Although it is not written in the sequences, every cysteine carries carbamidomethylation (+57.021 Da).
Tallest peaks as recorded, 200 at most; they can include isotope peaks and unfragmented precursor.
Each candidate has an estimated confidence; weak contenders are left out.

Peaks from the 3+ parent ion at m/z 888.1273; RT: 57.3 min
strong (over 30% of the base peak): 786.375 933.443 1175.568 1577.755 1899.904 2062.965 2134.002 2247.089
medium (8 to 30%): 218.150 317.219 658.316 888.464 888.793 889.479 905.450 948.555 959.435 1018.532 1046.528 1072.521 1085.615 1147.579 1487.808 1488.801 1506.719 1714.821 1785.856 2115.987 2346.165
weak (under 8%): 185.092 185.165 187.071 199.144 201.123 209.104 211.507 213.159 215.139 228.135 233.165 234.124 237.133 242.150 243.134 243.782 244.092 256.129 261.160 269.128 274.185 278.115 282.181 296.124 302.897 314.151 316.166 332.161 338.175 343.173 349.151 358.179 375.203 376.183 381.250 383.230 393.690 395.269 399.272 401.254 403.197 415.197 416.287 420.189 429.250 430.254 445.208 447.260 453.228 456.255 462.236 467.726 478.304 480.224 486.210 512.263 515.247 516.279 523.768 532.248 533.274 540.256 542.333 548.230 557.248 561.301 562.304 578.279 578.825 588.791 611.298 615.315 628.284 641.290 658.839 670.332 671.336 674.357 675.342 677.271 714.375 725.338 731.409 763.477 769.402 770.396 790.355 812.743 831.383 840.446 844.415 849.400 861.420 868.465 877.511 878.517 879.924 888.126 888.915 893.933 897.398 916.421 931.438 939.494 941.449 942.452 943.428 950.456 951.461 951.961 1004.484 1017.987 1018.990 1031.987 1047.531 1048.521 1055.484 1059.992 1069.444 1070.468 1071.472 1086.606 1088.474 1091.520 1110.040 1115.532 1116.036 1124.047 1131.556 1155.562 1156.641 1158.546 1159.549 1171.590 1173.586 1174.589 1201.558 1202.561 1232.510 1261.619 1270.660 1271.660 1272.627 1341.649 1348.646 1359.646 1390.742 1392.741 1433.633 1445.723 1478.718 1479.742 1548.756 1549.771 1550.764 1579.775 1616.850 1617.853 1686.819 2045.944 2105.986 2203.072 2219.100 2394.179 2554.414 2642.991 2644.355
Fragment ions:
| m/z | ion |
|---|---|
| 218.15 | y2 |
| 317.22 | y3 |
| 416.29 | y4 |
| 763.48 | y7 |
| 877.51 | y8 |
| 948.56 | y9 |
| 1085.62 | y10 |
| 1156.64 | y11 |
| 578.83 | y11²⁺ |
| 1390.74 | y13 |
| 1487.81 | y14 |
| 1616.85 | y15 |
| 343.17 | b3 |
| 456.26 | b4 |
| 658.32 | b6 |
| 786.38 | b7 |
| 393.69 | b7²⁺ |
| 933.44 | b8 |
| 1046.53 | b9 |
| 523.77 | b9²⁺ |
| 1175.57 | b10 |
| 1272.63 | b11 |
| 1359.65 | b12 |
| 1506.72 | b13 |
| 1577.76 | b14 |
| 1714.82 | b15 |
| 1785.86 | b16 |
| 1899.90 | b17 |
| 950.46 | b17²⁺ |
| 2062.97 | b18 |
| 1031.99 | b18²⁺ |
| 2134.00 | b19 |
| 2247.09 | b20 |
| 1124.05 | b20²⁺ |
| 2346.17 | b21 |
| 1173.59 | b21²⁺ |
| 201.12 | y2-NH3 |
| 641.29 | b6-NH3 |
| 916.42 | b8-NH3 |
| 1158.55 | b10-NH3 |
| 1341.65 | b12-H2O |
| 849.40 | b15-NH3²⁺ |
| 941.45 | b17-H2O²⁺ |
| 2045.94 | b18-NH3 |
| 2115.99 | b19-H2O |
| 1115.53 | b20-NH3²⁺ |
| 905.45 | a8 |
| 1018.53 | a9 |
| 1147.58 | a10 |
| 1549.77 | a14 |
| 1686.82 | a15 |
| 2219.10 | a20 |
| 888.13 | precursor³⁺ |
| 185.09 | int PS |
| 185.17 | int IV-CO |
| 187.07 | int GE |
| 199.14 | int VV |
| 209.10 | int AH |
| 213.16 | int IV |
| 215.14 | int EL-CO |
| 233.17 | int FI-CO |
| 243.13 | int EL |
| 244.09 | int DQ |
| 261.16 | int FI |
| 278.12 | int NY |
| 314.15 | int PSF-H2O |
| 332.16 | int PSF |
| 349.15 | int ANY |
| 403.20 | int PSFA |
| 420.19 | int ANYA |
| 447.26 | int YAIV |
| 462.24 | int NYAI |
| 486.21 | int HANY |
| 540.26 | int PSFAH |
| 611.30 | int PSFAHA |
| 878.52 | y8 isotope |
| 1047.53 | b9 isotope |
| 1116.04 | b20-NH3²⁺ isotope |
| 1159.55 | b10-NH3 isotope |
| 1488.80 | y14 isotope |
| 1550.76 | a14 isotope |
| 1617.85 | y15 isotope |
Sequence: RGELSDQFIEPSFAHANYAIVVAK
Conf.: secure
Modifications: none
Backbone bonds with an ion: 19 of 23
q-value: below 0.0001
Observed mass: 2661.360 Da
Order not shown by the fragments: R1-E3, S5-D6, A23-K24

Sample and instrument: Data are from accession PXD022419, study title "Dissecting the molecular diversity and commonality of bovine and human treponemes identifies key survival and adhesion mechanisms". Sample conditions: organism: Treponema phagedenis; material: cell pellet. enzyme=trypsin. For these measurements the instrument was Q Exactive.